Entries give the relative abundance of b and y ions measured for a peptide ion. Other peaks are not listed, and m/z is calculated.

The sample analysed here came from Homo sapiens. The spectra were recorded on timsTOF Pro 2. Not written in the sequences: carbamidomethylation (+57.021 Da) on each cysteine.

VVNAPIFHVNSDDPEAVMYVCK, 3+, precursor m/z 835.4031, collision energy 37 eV
199.144 45 b2
307.143 40 y2
313.187 38 b3
384.224 18 b4
406.212 37 y3
435.714 62 y7(2+)
439.748 59 b8(2+)
548.762 52 y9(2+)
569.275 49 y4
594.361 8 b6
606.275 39 y10(2+)
663.789 18 y11(2+)
700.316 41 y5
704.846 20 b13(2+)
799.384 41 y6
853.413 8 b16(2+)
870.421 32 y7
882.390 32 y15(2+)
902.947 73 b17(2+)
955.924 30 y16(2+)
977.557 16 b9
999.464 36 y8
1012.466 38 y17(2+)
1060.993 85 y18(2+)
1091.600 21 b10
1096.511 56 y19(2+)
1096.517 47 y9
1153.533 100 y20(2+)
1203.067 52 y21(2+)
1211.543 23 y10
1326.570 11 y11
1408.686 9 b13
1413.603 10 y12
1527.645 9 y13
1626.714 17 y14

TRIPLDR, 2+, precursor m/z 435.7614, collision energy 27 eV
258.156 49 b2
371.240 27 b3
468.293 32 b4
500.283 100 y4
581.377 10 b5
613.367 74 y5
696.404 28 b6

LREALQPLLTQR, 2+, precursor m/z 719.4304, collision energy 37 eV
583.356 33 b5
711.415 100 b6
727.446 51 y6
855.505 37 y7
1039.626 18 y9

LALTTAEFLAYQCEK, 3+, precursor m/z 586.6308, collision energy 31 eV
298.213 27 b3
436.186 99 y3
456.218 35 y7(2+)
564.245 100 y4
571.345 14 b6
700.388 21 b7
727.308 28 y5
798.345 80 y6
847.456 32 b8
911.429 69 y7
1058.498 11 y8
1187.540 11 y9
1258.577 13 y10
1359.625 11 y11

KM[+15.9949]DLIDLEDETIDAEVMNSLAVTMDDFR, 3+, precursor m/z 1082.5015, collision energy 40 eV
545.260 25 b9(2+)
552.241 33 y4
609.782 28 b10(2+)
617.333 16 b5
660.305 44 b11(2+)
683.282 44 y5
732.360 39 b6
774.361 10 b13(2+)
784.329 100 y6
814.376 21 y14(2+)
874.401 63 b15(2+)
883.398 78 y7
907.408 25 y16(2+)
923.935 29 b16(2+)
954.435 33 y8
963.950 17 y17(2+)
974.486 17 b8
989.455 10 b17(2+)
1046.477 32 b18(2+)
1067.519 17 y9
1089.993 66 b19(2+)
1146.535 55 b20(2+)
1154.551 23 y10
1182.053 11 b21(2+)
1218.556 8 b10
1231.588 44 b22(2+)
1268.594 50 y11
1282.111 8 b23(2+)
1319.604 9 b11
1432.688 10 b12
1462.658 43 b26(2+)
1485.683 29 y26(2+)
1498.703 8 y13
1618.752 33 b14

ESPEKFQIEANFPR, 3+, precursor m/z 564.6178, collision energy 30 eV
272.172 50 y2
286.140 31 b5(2+)
302.664 96 y5(2+)
314.135 21 b3
419.240 19 y3
533.283 46 y4
604.320 100 y5
625.338 27 y10(2+)
689.859 26 y11(2+)
718.341 29 b6
733.363 28 y6
738.386 48 y12(2+)
846.447 35 y7
974.505 38 y8
1121.574 34 y9

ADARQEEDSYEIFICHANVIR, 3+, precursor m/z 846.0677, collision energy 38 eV
258.108 51 b3
387.271 36 y3
435.224 14 y7(2+)
491.766 30 y8(2+)
501.314 34 y4
501.710 51 b9(2+)
565.300 65 y9(2+)
572.352 27 y5
583.241 19 b10(2+)
621.842 7 y10(2+)
647.763 79 b11(2+)
671.311 7 b6
704.305 79 b12(2+)
709.410 56 y6
767.895 44 y12(2+)
868.925 40 y14(2+)
869.441 36 y7
915.380 15 b8
982.525 7 y8
1002.412 7 b9
1129.594 14 y9
1181.542 18 b20(2+)
1242.678 51 y10
1294.518 100 b11
1407.602 28 b12
1667.755 7 b14

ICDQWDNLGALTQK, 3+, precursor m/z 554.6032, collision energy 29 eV
274.122 13 b2
376.219 83 y3
389.149 100 b3
489.303 55 y4
517.208 11 b4
560.340 21 y5
617.362 85 y6
703.287 27 b5
730.446 22 y7
818.314 21 b6
844.489 50 y8
932.357 60 b7

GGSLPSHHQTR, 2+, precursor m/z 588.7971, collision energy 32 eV
276.167 31 y2
404.225 36 y3
541.284 66 y4
636.310 27 b7
678.343 19 y5
765.375 18 y6
862.428 100 y7
901.427 23 b9
1062.544 26 y9